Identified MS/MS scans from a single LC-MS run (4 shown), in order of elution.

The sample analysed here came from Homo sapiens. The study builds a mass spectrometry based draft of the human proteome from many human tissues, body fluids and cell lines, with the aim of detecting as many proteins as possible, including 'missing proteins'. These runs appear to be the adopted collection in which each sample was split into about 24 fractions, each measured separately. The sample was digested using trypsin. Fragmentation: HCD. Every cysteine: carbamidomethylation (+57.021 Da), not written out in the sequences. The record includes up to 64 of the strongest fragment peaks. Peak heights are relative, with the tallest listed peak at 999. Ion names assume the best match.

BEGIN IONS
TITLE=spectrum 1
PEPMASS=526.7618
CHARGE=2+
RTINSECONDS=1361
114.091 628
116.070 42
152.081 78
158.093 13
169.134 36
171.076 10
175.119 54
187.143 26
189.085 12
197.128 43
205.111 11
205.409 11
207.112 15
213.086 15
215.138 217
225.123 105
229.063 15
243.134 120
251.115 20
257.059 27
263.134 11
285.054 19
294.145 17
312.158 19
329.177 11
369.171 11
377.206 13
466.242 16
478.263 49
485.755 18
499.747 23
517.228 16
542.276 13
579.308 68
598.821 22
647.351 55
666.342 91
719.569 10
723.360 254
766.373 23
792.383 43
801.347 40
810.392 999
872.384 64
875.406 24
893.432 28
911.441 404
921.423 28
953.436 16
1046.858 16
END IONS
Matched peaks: 175.119 [y1 +R], 478.263 [y4 +TTT], 579.308 [y5 +T], 666.342 [y6 +S], 723.360 [y7 +G], 810.392 [y8 +S], 911.441 [y9 +T], 243.134 [b2 +[Acetyl]-VT], 158.093 [y1-17], 792.383 [y8-18], 893.432 [y9-18], 225.123 [b2-18], 312.158 [b3-18], 114.091 [a1], 215.138 [a2], 171.076 [int(TS-18)], 189.085 [int(TS)]
Possible sequences: {"[Acetyl]-VTSGSTTTTR": "confident"}
Modifications: acetylation on the N-terminus; Observed mass: 1051.509 Da; Residues whose order the peaks leave open: none

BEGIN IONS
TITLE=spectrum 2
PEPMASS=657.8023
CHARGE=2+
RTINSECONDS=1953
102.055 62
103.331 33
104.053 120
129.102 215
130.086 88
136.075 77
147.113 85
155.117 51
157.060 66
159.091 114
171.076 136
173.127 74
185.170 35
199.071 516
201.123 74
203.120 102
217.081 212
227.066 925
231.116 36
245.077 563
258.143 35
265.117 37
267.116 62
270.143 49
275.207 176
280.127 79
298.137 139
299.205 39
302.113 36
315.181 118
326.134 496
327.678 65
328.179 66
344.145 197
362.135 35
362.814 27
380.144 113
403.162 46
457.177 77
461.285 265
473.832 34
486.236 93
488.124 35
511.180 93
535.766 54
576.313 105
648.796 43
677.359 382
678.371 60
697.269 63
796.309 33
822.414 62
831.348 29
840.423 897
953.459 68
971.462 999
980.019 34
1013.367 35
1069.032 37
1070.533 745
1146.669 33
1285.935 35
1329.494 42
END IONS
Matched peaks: 147.113 [y1 +K], 275.207 [y2 +K], 461.285 [y3 +W], 576.313 [y4 +D], 677.359 [y5 +T], 840.423 [y6 +Y], 971.462 [y7 +M], 486.236 [y7^2], 1070.533 [y8 +V], 535.766 [y8^2], 245.077 [b2 +[Acetyl]-SD], 344.145 [b3 +V], 129.102 [y1-18], 130.086 [y1-17], 822.414 [y6-18], 953.459 [y7-18], 227.066 [b2-18], 326.134 [b3-18], 457.177 [b4-18], 102.055 [a1], 217.081 [a2], 648.796 [precursor-18^2], 203.120 [int(VM-28)], 231.116 [int(VM)], 265.117 [int(YT)], 302.113 [int(DW)], 315.181 [int(WK)], 362.135 [int(YTD-18)], 380.144 [int(YTD)], 403.162 [int(TDW)], 104.053 [M immonium], 136.075 [Y immonium], 159.091 [W immonium]
Possible sequences: {"[Acetyl]-SDVMYTDWKK": "confident"}
Modifications: acetylation on the N-terminus; Observed mass: 1313.590 Da; Residues whose order the peaks leave open: S1-D2

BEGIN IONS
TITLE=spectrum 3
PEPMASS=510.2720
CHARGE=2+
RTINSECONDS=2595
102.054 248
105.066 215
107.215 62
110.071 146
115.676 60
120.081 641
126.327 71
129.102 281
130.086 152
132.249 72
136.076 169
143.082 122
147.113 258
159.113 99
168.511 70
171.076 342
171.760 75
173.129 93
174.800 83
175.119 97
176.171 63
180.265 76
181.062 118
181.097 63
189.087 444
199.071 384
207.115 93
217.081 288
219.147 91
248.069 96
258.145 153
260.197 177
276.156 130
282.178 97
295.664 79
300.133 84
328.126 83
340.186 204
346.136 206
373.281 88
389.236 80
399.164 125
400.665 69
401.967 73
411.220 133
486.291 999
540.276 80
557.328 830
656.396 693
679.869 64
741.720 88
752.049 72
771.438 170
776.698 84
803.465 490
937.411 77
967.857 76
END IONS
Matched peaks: 147.113 [y1 +K], 276.156 [y2 +E], 389.236 [y3 +L], 486.291 [y4 +P], 557.328 [y5 +A], 656.396 [y6 +V], 803.465 [y7 +F], 217.081 [b2 +[Acetyl]-SS], 129.102 [y1-18], 130.086 [y1-17], 258.145 [y2-18], 199.071 [b2-18], 346.136 [b3-18], 102.054 [a1], 189.087 [a2], 282.178 [int(APL)], 340.186 [int(PLE)], 411.220 [int(APLE)], 120.081 [F immonium]
Possible sequences: {"[Acetyl]-SSFVAPLEK": "confident"}
Modifications: acetylation on the N-terminus; Observed mass: 1018.529 Da; Residues whose order the peaks leave open: S1-S2

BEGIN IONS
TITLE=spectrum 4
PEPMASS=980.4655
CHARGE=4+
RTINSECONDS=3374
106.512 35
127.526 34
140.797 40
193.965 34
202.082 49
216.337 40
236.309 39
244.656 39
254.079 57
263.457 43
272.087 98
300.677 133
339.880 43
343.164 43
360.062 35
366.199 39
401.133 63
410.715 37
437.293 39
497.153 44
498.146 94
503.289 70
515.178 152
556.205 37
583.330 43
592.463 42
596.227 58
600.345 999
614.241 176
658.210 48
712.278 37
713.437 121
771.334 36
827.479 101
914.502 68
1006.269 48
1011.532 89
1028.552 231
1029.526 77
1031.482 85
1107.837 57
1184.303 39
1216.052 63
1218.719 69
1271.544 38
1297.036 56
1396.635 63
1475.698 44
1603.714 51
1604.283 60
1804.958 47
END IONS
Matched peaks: 503.289 [y4], 600.345 [y5 +P], 300.677 [y5^2], 713.437 [y6 +I], 827.479 [y7 +N], 914.502 [y8 +S], 1028.552 [y9 +N], 272.087 [b2 +[Acetyl]-DN], 401.133 [b3 +E], 515.178 [b4 +N], 614.241 [b5 +V], 1396.635 [b23^2], 1031.482 [b26^3 +VNS], 1603.714 [b27^2 +N], 583.330 [y5-17], 1011.532 [y9-17], 254.079 [b2-18], 497.153 [b4-18], 498.146 [b4-17], 596.227 [b5-18], 202.082 [int(NS)], 343.164 [int(ENV)]
Possible sequences: {"[Acetyl]-DNENVVNEYSSELEKHQLYIDETVNSNIPTNLR": "fairly confident"}
Modifications: acetylation on the N-terminus; Observed mass: 3917.833 Da; Residues whose order the peaks leave open: D1-N2, V6-T23, T30-R33